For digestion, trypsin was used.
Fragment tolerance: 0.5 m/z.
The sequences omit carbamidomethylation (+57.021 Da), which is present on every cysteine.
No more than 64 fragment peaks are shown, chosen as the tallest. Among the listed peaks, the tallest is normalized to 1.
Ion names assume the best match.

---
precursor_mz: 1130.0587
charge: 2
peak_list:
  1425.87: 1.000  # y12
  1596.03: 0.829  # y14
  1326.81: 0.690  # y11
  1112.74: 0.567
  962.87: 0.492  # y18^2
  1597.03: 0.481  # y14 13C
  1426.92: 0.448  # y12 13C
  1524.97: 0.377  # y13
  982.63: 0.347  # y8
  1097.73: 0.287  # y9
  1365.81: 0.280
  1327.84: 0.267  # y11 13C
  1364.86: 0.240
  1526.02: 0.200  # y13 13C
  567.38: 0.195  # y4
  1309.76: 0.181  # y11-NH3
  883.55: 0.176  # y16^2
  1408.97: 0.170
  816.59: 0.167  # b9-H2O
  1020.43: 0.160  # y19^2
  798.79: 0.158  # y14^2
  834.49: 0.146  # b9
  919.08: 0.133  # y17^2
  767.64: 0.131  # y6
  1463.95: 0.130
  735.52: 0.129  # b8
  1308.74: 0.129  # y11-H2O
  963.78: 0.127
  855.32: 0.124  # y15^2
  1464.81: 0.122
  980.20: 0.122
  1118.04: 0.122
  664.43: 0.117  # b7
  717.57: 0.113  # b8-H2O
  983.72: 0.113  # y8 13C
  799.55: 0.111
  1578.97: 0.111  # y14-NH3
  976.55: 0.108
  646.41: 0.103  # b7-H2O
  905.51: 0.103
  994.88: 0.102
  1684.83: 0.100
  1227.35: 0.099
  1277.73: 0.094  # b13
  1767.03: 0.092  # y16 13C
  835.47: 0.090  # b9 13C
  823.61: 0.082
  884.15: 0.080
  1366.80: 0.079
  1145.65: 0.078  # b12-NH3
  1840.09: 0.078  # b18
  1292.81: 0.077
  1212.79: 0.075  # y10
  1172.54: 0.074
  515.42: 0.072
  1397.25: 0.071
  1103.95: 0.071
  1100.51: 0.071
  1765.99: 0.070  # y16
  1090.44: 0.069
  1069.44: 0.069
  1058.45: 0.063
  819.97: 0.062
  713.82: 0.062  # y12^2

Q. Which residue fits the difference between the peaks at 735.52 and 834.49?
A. They sit 98.97 apart, and that matches valine (V) (residue mass 99.07).

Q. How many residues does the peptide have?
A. 21 residues in total.

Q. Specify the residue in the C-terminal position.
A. Lysine (K).

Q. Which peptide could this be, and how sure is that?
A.
- GYDSAGIAVVNDDNTTVFK[Label:13C(6)15N(2)]EK[Label:13C(6)15N(2)] (prob. 99%)

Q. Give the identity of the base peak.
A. m/z 1425.87 is y12: the last 12 residues (VNDDNTTVFKEK), charge 1+.

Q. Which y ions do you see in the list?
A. y4, y6, y8, y9, y10, y11, y12, y13, y14, y15, y16, y17, y18 and y19.

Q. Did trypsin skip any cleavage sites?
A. No.

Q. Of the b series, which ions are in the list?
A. b7, b8, b9, b13 and b18.